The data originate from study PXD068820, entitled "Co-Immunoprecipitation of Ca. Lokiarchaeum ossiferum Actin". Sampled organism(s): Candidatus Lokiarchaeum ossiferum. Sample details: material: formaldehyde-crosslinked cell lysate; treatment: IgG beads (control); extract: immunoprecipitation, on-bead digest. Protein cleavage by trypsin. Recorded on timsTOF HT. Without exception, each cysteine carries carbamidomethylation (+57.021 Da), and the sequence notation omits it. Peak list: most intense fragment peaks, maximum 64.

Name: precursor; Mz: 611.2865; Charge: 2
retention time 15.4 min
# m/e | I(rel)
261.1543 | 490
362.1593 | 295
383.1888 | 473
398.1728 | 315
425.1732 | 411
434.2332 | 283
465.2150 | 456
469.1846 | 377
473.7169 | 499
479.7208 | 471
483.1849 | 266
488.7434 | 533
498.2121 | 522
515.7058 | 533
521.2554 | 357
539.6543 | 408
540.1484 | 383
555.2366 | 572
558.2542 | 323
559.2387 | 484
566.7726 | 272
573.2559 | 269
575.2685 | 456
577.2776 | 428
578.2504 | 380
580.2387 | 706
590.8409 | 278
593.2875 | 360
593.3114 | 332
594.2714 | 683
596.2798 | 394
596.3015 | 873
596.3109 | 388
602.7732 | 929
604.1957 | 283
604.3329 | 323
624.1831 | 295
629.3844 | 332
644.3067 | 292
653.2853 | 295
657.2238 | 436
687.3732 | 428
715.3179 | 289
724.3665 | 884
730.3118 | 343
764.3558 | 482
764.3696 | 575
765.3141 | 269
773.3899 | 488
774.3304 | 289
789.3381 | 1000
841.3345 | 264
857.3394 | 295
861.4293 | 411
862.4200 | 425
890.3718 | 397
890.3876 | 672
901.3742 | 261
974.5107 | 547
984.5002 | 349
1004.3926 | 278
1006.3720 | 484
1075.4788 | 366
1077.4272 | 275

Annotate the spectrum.
261.1543,y(2)
498.2121,b(4)
596.3015,y(5)
602.7732,parent-NH3^2
724.3665,y(6)
789.3381,b(6)
861.4293,y(7)
890.3876,b(7)
974.5107,y(8)
1075.4788,b(9)

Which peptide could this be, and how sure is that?
SCIHQYTANK - 99%

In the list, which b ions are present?
b4, b6, b7 and b9.